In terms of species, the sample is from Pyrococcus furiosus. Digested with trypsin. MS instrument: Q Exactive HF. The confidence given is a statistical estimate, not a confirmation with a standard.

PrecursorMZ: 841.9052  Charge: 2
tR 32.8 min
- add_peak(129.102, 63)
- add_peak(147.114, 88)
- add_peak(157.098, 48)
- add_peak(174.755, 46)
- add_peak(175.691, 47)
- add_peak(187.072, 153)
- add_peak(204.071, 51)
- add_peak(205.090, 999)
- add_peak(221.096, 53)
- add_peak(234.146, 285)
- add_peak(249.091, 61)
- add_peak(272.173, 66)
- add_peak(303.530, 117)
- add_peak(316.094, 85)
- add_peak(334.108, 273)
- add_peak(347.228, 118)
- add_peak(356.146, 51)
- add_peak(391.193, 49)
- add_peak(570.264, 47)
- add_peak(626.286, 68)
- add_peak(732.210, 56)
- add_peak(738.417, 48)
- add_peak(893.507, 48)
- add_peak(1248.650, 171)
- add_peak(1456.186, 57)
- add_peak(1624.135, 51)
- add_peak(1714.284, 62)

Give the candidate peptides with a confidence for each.
GEM[+15.9949]TPEEGVNYIISK
Match probability: 99%
Runners-up: none found

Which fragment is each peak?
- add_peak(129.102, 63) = y1-H2O
- add_peak(147.114, 88) = y1
- add_peak(157.098, 48) = ?
- add_peak(174.755, 46) = ?
- add_peak(175.691, 47) = ?
- add_peak(187.072, 153) = b2
- add_peak(204.071, 51) = ?
- add_peak(205.090, 999) = ?
- add_peak(221.096, 53) = ?
- add_peak(234.146, 285) = y2
- add_peak(249.091, 61) = ?
- add_peak(272.173, 66) = ?
- add_peak(303.530, 117) = ?
- add_peak(316.094, 85) = b3-H2O
- add_peak(334.108, 273) = b3
- add_peak(347.228, 118) = y3
- add_peak(356.146, 51) = internal PEE
- add_peak(391.193, 49) = ?
- add_peak(570.264, 47) = ?
- add_peak(626.286, 68) = ?
- add_peak(732.210, 56) = ?
- add_peak(738.417, 48) = ?
- add_peak(893.507, 48) = y8
- add_peak(1248.650, 171) = y11
- add_peak(1456.186, 57) = ?
- add_peak(1624.135, 51) = ?
- add_peak(1714.284, 62) = ?

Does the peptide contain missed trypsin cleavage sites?
The peptide contains none.